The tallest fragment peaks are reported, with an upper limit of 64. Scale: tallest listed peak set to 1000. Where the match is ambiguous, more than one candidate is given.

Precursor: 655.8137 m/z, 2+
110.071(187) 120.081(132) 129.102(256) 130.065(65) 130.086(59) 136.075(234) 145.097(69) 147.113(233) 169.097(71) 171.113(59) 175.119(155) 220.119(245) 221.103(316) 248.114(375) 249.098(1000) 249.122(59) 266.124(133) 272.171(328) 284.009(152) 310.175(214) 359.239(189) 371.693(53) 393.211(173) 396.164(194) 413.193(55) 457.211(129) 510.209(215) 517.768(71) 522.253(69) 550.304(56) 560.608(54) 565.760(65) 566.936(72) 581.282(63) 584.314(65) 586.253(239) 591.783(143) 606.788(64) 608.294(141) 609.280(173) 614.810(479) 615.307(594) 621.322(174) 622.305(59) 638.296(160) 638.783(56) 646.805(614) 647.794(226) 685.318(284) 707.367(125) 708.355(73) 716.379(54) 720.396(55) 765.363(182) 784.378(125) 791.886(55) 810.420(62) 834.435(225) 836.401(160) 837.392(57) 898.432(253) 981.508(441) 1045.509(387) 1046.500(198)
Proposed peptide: QHFNVVEM[+15.9949]YK (confidence 99%)
Mods: oxidation on M8 | Chemical formula: C59H87N15O17S | Monoisotopic mass: 1309.6125 Da | Precursor error: +0.3 ppm | Cleavages seen: 8 of 9 | Source protein: Serine/threonine-protein kinase PAK 6 (PAK6, Q9NQU5) | Location: 460-469 | Order not shown by the fragments: N4-V5
Ion assignments:
110.071(187) [Imm-H] 120.081(132) [Imm-F] 129.102(256) [y_1-H2O] 130.065(65) [unknown] 130.086(59) [y_1-NH3] 136.075(234) [Imm-Y] 145.097(69) [unknown] 147.113(233) [y_1] 169.097(71) [unknown] 171.113(59) [unknown] 175.119(155) [unknown] 220.119(245) [unknown] 221.103(316) [unknown] 248.114(375) [b_2-H2O] 249.098(1000) [b_2-NH3] 249.122(59) [unknown] 266.124(133) [b_2] 272.171(328) [unknown] 284.009(152) [unknown] 310.175(214) [y_2] 359.239(189) [unknown] 371.693(53) [unknown] 393.211(173) [y_3-CH4SO] 396.164(194) [b_3-NH3] 413.193(55) [b_3] 457.211(129) [y_3] 510.209(215) [b_4-NH3] 517.768(71) [unknown] 522.253(69) [y_4-CH4SO] 550.304(56) [unknown] 560.608(54) [unknown] 565.760(65) [unknown] 566.936(72) [unknown] 581.282(63) [unknown] 584.314(65) [unknown] 586.253(239) [y_4] 591.783(143) [y_9²⁺] 606.788(64) [unknown] 608.294(141) [b_5-H2O] 609.280(173) [b_5-NH3] 614.810(479) [unknown] 615.307(594) [unknown] 621.322(174) [y_5-CH4SO] 622.305(59) [unknown] 638.296(160) [unknown] 638.783(56) [unknown] 646.805(614) [p-H2O²⁺] 647.794(226) [unknown] 685.318(284) [y_5] 707.367(125) [b_6-H2O] 708.355(73) [unknown] 716.379(54) [unknown] 720.396(55) [y_6-CH4SO] 765.363(182) [unknown] 784.378(125) [unknown] 791.886(55) [unknown] 810.420(62) [unknown] 834.435(225) [y_7-CH4SO] 836.401(160) [b_7-H2O] 837.392(57) [b_7-NH3] 898.432(253) [y_7] 981.508(441) [y_8-CH4SO] 1045.509(387) [y_8] 1046.500(198) [unknown]

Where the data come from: The origin of the sample is Homo sapiens. MS/MS fragmentation: HCD.